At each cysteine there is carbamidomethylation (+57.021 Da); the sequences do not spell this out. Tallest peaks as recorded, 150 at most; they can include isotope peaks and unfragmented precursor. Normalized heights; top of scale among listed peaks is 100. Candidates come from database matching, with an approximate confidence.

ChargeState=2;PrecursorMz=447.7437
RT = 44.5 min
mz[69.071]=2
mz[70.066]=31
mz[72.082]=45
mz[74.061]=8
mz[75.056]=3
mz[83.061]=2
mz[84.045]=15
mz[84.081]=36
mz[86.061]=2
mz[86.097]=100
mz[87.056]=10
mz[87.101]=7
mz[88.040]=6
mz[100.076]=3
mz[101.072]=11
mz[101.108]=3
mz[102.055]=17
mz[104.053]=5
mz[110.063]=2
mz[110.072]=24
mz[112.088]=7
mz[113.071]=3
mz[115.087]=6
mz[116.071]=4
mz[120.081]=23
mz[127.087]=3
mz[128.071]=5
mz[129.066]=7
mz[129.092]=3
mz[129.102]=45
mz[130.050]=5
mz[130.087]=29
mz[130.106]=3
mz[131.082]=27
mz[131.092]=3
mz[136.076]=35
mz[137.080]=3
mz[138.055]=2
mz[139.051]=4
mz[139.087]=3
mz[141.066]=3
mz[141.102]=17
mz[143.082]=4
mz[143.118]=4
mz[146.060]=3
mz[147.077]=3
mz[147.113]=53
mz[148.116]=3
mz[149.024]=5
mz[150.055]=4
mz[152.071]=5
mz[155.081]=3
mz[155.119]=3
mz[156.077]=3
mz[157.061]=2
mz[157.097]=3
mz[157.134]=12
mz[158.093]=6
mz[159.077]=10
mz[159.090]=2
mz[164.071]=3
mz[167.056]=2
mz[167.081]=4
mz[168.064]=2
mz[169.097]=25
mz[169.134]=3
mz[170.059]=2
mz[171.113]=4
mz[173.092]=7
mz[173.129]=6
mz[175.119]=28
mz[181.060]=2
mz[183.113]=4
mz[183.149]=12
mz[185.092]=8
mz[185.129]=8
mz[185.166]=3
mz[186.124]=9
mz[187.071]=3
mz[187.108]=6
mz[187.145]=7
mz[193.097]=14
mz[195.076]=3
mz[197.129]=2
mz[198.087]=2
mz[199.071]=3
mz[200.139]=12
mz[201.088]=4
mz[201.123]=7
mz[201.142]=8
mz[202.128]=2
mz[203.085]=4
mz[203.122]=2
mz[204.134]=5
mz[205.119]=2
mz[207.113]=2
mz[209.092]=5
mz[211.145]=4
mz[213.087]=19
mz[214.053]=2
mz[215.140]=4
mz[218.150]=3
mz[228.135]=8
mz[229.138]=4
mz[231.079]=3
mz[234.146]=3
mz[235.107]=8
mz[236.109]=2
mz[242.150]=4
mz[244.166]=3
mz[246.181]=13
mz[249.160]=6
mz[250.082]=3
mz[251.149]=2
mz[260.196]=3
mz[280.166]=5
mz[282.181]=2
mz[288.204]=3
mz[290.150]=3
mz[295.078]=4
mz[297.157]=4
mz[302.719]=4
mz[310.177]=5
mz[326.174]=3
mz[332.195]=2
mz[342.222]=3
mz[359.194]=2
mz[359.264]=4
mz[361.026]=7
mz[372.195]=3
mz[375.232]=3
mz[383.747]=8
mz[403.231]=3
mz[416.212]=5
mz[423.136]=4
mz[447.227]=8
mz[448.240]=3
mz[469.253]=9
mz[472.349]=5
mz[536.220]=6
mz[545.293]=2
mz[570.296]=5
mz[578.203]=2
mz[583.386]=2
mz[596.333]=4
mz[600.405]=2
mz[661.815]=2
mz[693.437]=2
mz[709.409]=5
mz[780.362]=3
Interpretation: M[Oxidation]M[Oxidation]QLIVK (confidence 98%)
Mass error: +1.6 ppm; Share of listed intensity explained: 34%; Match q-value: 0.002; Source protein: RRM domain-containing protein (hrpu-2, G4SPY0); Residues the ladder does not order: none
Ion assignments: 72.082: imm(V); 84.045: imm(Q-NH3); 84.081: imm(K-NH3); 86.097: imm(L/I); 87.101: imm(L/I) iso1; 101.072: imm(Q); 101.108: imm(K); 104.053: imm(M); 129.102: y1-H2O; 130.087: y1-NH3; 130.106: y1-H2O iso1; 147.113: y1; 148.116: y1 iso1; 231.079: b2-CH4SO; 246.181: y2; 295.078: b2; 359.264: y3; 423.136: b3; 472.349: y4; 536.220: b4; 583.386: y5-NH3; 600.405: y5

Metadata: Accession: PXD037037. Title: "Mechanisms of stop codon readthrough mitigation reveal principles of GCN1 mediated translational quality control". The study's record names Caenorhabditis elegans and Homo sapiens. Proteins were subjected to digestion with trypsin. Run on Q Exactive HF, fragmented with HCD.